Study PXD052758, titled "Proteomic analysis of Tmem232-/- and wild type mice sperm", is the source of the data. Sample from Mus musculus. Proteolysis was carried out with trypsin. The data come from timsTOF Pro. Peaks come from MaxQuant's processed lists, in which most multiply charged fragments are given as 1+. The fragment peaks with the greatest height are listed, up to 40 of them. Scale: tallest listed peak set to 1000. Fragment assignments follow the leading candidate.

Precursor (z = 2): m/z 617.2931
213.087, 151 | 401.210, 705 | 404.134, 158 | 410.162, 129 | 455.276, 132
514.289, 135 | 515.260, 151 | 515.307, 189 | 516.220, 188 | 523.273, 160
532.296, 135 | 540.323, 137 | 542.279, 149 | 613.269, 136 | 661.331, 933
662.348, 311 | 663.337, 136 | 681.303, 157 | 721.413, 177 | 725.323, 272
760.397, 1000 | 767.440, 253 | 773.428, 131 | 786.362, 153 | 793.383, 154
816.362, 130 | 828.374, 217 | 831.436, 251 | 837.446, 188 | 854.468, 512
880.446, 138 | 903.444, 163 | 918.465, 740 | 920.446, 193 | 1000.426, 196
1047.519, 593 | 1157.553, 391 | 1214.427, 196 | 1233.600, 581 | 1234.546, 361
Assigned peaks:
mz,ion
401.210,y3
514.289,y4
661.331,y5
760.397,y6
831.436,y7
918.465,y8
1047.519,y9
767.440,y7-CH4SO
854.468,y8-CH4SO
515.260,y9-H2O++
Match: GEESAVM(+15.99)LEPR, 99%
PTMs: oxidation on M7; Chemical formula: C50H84N14O20S; Share of listed intensity explained: 47%; Backbone bonds with an ion: 7 of 10; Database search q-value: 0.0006; Protein match: Carboxypeptidase Q (Cpq, Q9WVJ3); Measured neutral mass: 1232.572 Da; Stretches of unproven order: G1-E2, E9-R11